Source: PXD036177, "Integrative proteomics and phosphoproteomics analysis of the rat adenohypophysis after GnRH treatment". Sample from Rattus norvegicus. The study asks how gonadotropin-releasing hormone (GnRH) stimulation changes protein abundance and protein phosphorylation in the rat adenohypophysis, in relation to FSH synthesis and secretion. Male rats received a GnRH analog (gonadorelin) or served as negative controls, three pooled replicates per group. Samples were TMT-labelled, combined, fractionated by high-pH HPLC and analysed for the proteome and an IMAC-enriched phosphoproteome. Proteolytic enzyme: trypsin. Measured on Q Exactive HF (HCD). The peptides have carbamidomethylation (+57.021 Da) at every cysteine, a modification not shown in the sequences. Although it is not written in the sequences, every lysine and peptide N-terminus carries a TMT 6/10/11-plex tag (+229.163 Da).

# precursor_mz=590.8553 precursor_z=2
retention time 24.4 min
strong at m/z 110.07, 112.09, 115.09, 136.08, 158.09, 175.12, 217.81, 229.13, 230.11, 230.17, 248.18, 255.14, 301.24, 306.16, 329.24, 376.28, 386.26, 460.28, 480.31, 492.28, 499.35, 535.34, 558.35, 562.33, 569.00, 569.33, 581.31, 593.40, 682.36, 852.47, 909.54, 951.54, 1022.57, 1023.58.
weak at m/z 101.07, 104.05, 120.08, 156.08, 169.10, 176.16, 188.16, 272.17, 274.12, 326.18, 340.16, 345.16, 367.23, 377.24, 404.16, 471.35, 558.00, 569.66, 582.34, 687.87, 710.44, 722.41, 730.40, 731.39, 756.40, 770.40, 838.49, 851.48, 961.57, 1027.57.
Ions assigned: 101.07: Imm-Q; 112.09: Imm-R-NH3; 158.09: y1-NH3; 175.12: y1; 230.17: intact tag; 255.14: y2-NH3; 272.17: y2; 301.24: a1; 326.18: y3-NH3; 329.24: b1; 340.16: internal-PNQ; 386.26: b2; 471.35: a3; 499.35: b3; 582.34: precursor-NH3²⁺; 682.36: y6; 710.44: b5; 852.47: y8; 909.54: b7
Candidate: VGIPNQAPR, almost certain, 99%
PTMs: only the fixed ones
Chemical formula: C49[13C]4H90N15[15N]O14
Calculated monoisotopic mass: 1179.6927 Da
Precursor error: +2.8 ppm
Matched intensity: 37%
Bond coverage: 6 of 8
Protein match: Fras1 related extracellular matrix 1 (Frem1, A0A0G2KB00)
Measured neutral mass: 1179.696 Da
Order taken from the database: P4-N5, Q6-A7